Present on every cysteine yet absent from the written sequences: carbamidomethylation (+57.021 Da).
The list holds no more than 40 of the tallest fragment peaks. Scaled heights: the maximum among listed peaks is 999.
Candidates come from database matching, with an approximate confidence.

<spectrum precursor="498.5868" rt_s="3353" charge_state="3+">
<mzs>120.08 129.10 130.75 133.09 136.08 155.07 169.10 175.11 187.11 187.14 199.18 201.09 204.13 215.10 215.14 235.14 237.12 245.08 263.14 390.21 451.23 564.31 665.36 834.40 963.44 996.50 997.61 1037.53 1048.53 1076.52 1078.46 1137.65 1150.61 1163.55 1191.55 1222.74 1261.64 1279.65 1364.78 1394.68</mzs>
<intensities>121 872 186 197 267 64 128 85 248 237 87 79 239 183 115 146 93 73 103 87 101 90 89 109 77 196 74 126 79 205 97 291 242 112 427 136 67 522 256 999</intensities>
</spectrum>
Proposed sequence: VDEIMRAGMSSLKG [good]
Molecular formula: C61H108N18O21S2
Mass error: +0.5 ppm
Share of listed intensity explained: 33%
Protein: T-complex protein 1 subunit zeta (CCT6A, P40227)
Species: Homo sapiens
Precursor neutral mass: 1492.739 Da
Peak identities: 187.11 -> a2, 204.13 -> y2, 215.10 -> b2, 1037.53 -> y10, 1150.61 -> y11, 1261.64 -> y12-18, 1279.65 -> y12, 1394.68 -> y13

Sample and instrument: The biological source of the sample is Homo sapiens. The peptides were measured without protease digestion. Data were collected on Q Exactive HF.